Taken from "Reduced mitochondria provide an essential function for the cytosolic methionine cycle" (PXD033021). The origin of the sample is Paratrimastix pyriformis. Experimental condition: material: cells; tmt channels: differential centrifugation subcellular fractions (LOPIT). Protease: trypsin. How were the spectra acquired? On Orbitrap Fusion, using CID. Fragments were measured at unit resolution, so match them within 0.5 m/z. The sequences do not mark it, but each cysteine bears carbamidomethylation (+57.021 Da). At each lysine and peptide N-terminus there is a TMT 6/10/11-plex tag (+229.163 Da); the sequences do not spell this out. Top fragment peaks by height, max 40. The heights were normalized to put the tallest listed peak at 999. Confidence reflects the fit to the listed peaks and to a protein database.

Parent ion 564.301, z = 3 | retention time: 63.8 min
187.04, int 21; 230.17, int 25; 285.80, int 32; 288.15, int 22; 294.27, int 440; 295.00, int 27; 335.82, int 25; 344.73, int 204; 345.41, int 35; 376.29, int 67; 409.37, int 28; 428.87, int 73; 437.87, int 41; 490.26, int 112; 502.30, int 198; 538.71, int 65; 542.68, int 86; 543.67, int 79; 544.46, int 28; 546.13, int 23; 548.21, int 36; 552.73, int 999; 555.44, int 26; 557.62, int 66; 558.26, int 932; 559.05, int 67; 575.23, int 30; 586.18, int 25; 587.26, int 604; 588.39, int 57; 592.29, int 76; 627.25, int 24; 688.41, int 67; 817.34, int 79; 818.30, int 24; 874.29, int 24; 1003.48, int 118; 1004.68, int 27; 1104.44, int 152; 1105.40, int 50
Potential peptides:
1. SEELEGETPNK - 0.99
Mods: only the fixed ones
Theoretical neutral mass: 1689.8827 Da
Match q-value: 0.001
Source protein: Guanine nucleotide-binding protein (PAPYR_234, A0ABQ8UVT2)
Location: 278-288
Cleavage: one end was not made by the enzyme
Stretches of unproven order: S1-E3, L4-T8
Explained peaks: 294.27: y3^2, 344.73: y4^2 or b4^2, 376.29: y1, 490.26: y2, 502.30: b7^2 or y7^2, 552.73: b8^2, 558.26: parent-18^3, 575.23: b3, 587.26: y3, 588.39: y3 iso1, 592.29: b9-18^2, 1003.48: y7 or b7, 1104.44: b8, 1105.40: b8 iso1